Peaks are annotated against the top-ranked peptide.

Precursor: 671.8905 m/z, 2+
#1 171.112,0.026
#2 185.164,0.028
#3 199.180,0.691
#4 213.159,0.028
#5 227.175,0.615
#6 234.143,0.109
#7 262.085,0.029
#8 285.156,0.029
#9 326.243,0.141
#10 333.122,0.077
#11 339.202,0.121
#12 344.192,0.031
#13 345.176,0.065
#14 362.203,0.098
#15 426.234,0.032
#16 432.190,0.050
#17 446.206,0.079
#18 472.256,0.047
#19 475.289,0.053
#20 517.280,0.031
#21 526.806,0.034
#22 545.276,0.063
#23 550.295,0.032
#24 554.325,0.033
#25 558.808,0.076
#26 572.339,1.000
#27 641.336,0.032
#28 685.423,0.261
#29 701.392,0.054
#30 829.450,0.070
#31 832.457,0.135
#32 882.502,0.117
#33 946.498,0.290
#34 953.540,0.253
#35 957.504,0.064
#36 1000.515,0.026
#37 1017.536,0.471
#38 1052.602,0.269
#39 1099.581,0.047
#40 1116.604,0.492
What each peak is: y2 234.143, y3 362.203, y4 475.289, y5 572.339, y6 685.423, y7 832.457, y8 946.498, y9 1017.536, y10 1116.604, y10^2+ 558.808, b2 227.175, b3 326.243, y3-H2O 344.192, y3-NH3 345.176, y5-H2O 554.325, y8-CH4SO 882.502, y9-CH4SO 953.540, y9-NH3 1000.515, y10-CH4SO 1052.602, y10-NH3 1099.581, y10-CH4SO^2+ 526.806, y10-NH3^2+ 550.295, b6-NH3 641.336, a2 199.180, internal VA 171.112, internal IV-CO 185.164, internal IV 213.159, internal NM(ox) 262.085, internal VAN 285.156, internal ANM(ox) 333.122, internal PLQ 339.202, internal PLQS 426.234, internal VANM(ox) 432.190, internal ANM(ox)L 446.206
Plausible peptides:
1. IIVANM(ox)LPLQSK, 99%
Mods: oxidation on M6
Formula: C60H107N15O17S
Calculated mass: 1341.7690 Da
Precursor error: -1.9 ppm
Share of listed intensity explained: 95%
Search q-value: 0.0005
Stretches of unproven order: S11-K12

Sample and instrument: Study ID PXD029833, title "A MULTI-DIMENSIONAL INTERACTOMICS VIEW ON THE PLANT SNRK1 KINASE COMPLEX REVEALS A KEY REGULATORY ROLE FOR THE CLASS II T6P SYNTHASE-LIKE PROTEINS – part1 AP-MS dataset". Biological source: Arabidopsis thaliana. Peptides were generated by digestion with trypsin.